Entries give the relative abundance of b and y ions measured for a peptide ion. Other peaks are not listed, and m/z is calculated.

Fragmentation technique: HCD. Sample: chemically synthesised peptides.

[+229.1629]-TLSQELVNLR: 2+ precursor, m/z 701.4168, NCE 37
175.119 <67.0%> <y1>
288.203 <15.0%> <y2>
331.218 <54.0%> <b1>
402.246 <12.0%> <y3>
444.302 <30.0%> <b2>
501.314 <10.0%> <y4>
531.334 <24.0%> <b3>
614.398 <35.0%> <y5>
659.393 <32.0%> <b4>
743.441 <11.0%> <y6>
788.435 <100.0%> <b5>
871.500 <9.0%> <y7>
901.519 <50.0%> <b6>
958.532 <31.0%> <y8>
1000.588 <18.0%> <b7>
1071.616 <27.0%> <y9>
1114.631 <14.0%> <b8>

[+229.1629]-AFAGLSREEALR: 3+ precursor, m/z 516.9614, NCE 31
175.119 <64.6%> <y1>
288.203 <5.2%> <y2>
301.207 <9.4%> <b1>
359.240 <25.0%> <y3>
387.217 <3.1%> <y6++>
430.733 <4.2%> <y7++>
448.276 <11.5%> <b2>
466.779 <14.6%> <b7++>
487.275 <2.1%> <y8++>
488.283 <19.8%> <y4>
515.786 <4.2%> <y9++>
519.313 <15.6%> <b3>
531.301 <10.4%> <b8++>
551.304 <9.4%> <y10++>
576.334 <74.0%> <b4>
595.822 <62.5%> <b9++>
617.325 <43.8%> <y5>
624.838 <21.9%> <y11++>
631.341 <100.0%> <b10++>
687.883 <88.5%> <b11++>
689.418 <25.0%> <b5>
776.450 <5.2%> <b6>
1261.674 <3.1%> <b10>

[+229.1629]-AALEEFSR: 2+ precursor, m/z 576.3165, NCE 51
175.119 <68.0%> <y1>
262.151 <12.0%> <y2>
301.207 <66.0%> <b1>
372.244 <100.0%> <b2>
409.219 <20.0%> <y3>
485.328 <64.0%> <b3>
538.262 <12.0%> <y4>
614.371 <57.0%> <b4>
667.305 <3.0%> <y5>
743.414 <12.0%> <b5>
780.389 <2.0%> <y6>
851.426 <2.0%> <y7>

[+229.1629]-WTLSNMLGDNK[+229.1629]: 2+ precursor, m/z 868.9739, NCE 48
376.276 <34.0%> <y1>
416.250 <100.0%> <b1>
490.319 <58.0%> <y2>
517.297 <68.0%> <b2>
605.346 <5.0%> <y3>
630.381 <26.0%> <b3>
662.367 <15.0%> <y4>
717.413 <22.0%> <b4>
775.451 <7.0%> <y5>
831.456 <24.0%> <b5>
962.497 <3.0%> <b6>
1107.567 <2.0%> <y8>

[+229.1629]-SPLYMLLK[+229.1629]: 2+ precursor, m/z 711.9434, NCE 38
317.202 <100.0%> <b1>
376.276 <71.0%> <y1>
489.360 <43.0%> <y2>
527.339 <27.0%> <b3>
553.846 <3.0%> <y7++>
602.444 <38.0%> <y3>
690.402 <33.0%> <b4>
733.484 <35.0%> <y4>
821.443 <42.0%> <b5>
896.548 <31.0%> <y5>
934.527 <27.0%> <b6>
1009.632 <7.0%> <y6>
1047.611 <16.0%> <b7>
1106.684 <52.0%> <y7>

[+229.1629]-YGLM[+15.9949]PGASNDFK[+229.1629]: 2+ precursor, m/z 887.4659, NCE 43
376.276 <38.0%> <y1>
393.234 <44.0%> <b1>
450.255 <100.0%> <b2>
523.344 <68.0%> <y2>
563.339 <59.0%> <b3>
638.371 <11.0%> <y3>
710.374 <3.0%> <b4>
752.414 <8.0%> <y4>
839.446 <10.0%> <y5>
910.483 <4.0%> <y6>
967.505 <5.0%> <y7>
1064.557 <13.0%> <y8>

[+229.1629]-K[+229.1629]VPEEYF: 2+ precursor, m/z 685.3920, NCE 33
166.086 <7.0%> <y1>
329.150 <8.0%> <y2>
456.800 <40.0%> <b4++>
521.321 <100.0%> <b5++>
587.428 <22.0%> <b1>
602.853 <39.0%> <b6++>
684.288 <8.0%> <y5>
686.497 <17.0%> <b2>
783.356 <2.0%> <y6>
912.592 <4.0%> <b4>
1041.635 <6.0%> <b5>

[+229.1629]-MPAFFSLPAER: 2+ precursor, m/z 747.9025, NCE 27
175.119 <21.0%> <y1>
361.211 <100.0%> <b1>
458.263 <1.0%> <b2>
472.251 <7.0%> <y4>
529.301 <3.0%> <b3>
567.801 <6.0%> <y10++>
585.336 <2.0%> <y5>
672.367 <4.0%> <y6>
676.369 <5.0%> <b4>
819.436 <4.0%> <y7>
823.437 <3.0%> <b5>
910.469 <4.0%> <b6>
966.504 <3.0%> <y8>
1023.553 <8.0%> <b7>
1037.542 <1.0%> <y9>
1134.594 <42.0%> <y10>
1320.686 <4.0%> <b10>

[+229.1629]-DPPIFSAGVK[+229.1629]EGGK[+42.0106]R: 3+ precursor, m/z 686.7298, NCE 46
175.119 <24.0%> <y1>
345.197 <100.0%> <b1>
402.246 <2.0%> <y3>
442.250 <36.0%> <b2>
459.267 <27.0%> <y4>
539.303 <4.0%> <b3>
551.333 <5.0%> <y8++>
586.851 <3.0%> <y9++>
588.310 <6.0%> <y5>
630.367 <8.0%> <y10++>
652.387 <19.0%> <b4>
703.901 <7.0%> <y11++>
760.443 <3.0%> <y12++>
799.455 <4.0%> <b5>
800.461 <3.0%> <b11++>
808.970 <5.0%> <y13++>
857.496 <3.0%> <y14++>
886.487 <3.0%> <b6>
945.568 <5.0%> <y6>
1101.658 <5.0%> <y8>
1172.695 <6.0%> <y9>
1259.727 <6.0%> <y10>
1406.795 <6.0%> <y11>

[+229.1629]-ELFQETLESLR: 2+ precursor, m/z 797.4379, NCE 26
175.119 <80.0%> <y1>
288.203 <10.0%> <y2>
359.213 <100.0%> <b1>
375.235 <88.0%> <y3>
472.297 <69.0%> <b2>
504.278 <11.0%> <y4>
617.362 <10.0%> <y5>
619.365 <45.0%> <b3>
718.409 <59.0%> <y6>
747.424 <34.0%> <b4>
847.452 <26.0%> <y7>
876.466 <59.0%> <b5>
975.511 <42.0%> <y8>
977.514 <32.0%> <b6>
1090.598 <27.0%> <b7>
1122.579 <73.0%> <y9>
1219.641 <88.0%> <b8>
1235.663 <81.0%> <y10>
1419.757 <16.0%> <b10>

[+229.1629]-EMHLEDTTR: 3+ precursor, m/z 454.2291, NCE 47
175.119 <24.0%> <y1>
276.167 <5.0%> <y2>
314.160 <4.0%> <b3++>
359.213 <100.0%> <b1>
377.214 <20.0%> <y3>
490.253 <45.0%> <b2>
492.241 <9.0%> <y4>
621.284 <7.0%> <y5>
627.312 <7.0%> <b3>
734.368 <4.0%> <y6>

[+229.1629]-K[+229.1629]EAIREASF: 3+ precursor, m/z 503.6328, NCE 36
166.086 <100.0%> <y1>
253.118 <51.9%> <y2>
294.218 <17.3%> <b1++>
358.739 <71.1%> <b2++>
394.258 <82.7%> <b3++>
450.800 <80.8%> <b4++>
593.371 <7.7%> <b6++>
609.299 <13.5%> <y5>
628.890 <5.8%> <b7++>
672.406 <11.5%> <b8++>
722.383 <15.4%> <y6>
787.508 <7.7%> <b3>
793.420 <46.1%> <y7>
922.463 <25.0%> <y8>

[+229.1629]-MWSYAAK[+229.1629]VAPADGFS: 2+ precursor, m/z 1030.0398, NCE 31
361.211 <40.0%> <b1>
547.290 <16.0%> <b2>
593.257 <39.0%> <y6>
634.322 <16.0%> <b3>
648.862 <38.0%> <b7++>
664.294 <17.0%> <y7>
698.397 <51.0%> <b8++>
733.915 <93.0%> <b9++>
782.442 <6.0%> <b10++>
797.385 <11.0%> <b4>
817.960 <15.0%> <b11++>
868.422 <17.0%> <b5>
875.474 <100.0%> <b12++>
903.984 <13.0%> <b13++>
939.460 <10.0%> <b6>
977.518 <22.0%> <b14++>
1120.620 <7.0%> <y9>
1191.657 <6.0%> <y10>
1262.694 <3.0%> <y11>
1296.718 <8.0%> <b7>
1395.786 <8.0%> <b8>
1466.823 <8.0%> <b9>